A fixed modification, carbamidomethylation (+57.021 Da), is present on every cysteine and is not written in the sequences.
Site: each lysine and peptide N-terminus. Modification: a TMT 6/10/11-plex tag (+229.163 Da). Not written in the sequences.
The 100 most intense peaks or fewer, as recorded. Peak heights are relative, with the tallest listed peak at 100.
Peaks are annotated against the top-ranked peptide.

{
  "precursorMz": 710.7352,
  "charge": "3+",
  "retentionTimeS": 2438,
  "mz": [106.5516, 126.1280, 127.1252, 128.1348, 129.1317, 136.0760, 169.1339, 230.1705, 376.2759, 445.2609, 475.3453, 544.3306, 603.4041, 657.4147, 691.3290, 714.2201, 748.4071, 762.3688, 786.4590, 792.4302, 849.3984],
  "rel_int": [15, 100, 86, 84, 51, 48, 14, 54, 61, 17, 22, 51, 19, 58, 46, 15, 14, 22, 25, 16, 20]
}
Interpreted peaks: 376.2759 [y1+ +K], 475.3453 [y2+ +V], 603.4041 [y3+ +Q], 445.2609 [b3+ +GAS], 544.3306 [b4+ +V], 657.4147 [b5+ +I], 786.4590 [b6+ +E], 230.1705 [intact tag], 126.1280 [reporter ion], 127.1252 [reporter ion], 128.1348 [reporter ion], 129.1317 [reporter ion]
Match: GASVIENCPVTGIQVK (highly likely)
Formula: C87[13C]8H162N22[15N]2O28S | Calculated mass: 2129.1920 Da | Backbone bonds with an ion: 7 of 15 | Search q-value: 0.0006 | Species: Danio rerio | Stretches of unproven order: G1-S3, N7-I13

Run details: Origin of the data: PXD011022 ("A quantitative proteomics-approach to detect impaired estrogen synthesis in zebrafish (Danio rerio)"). The sample was obtained from Danio rerio. The sample: material: liver; time: 21 days exposure. Peptides were produced with trypsin as the protease. The spectra were recorded on Q Exactive.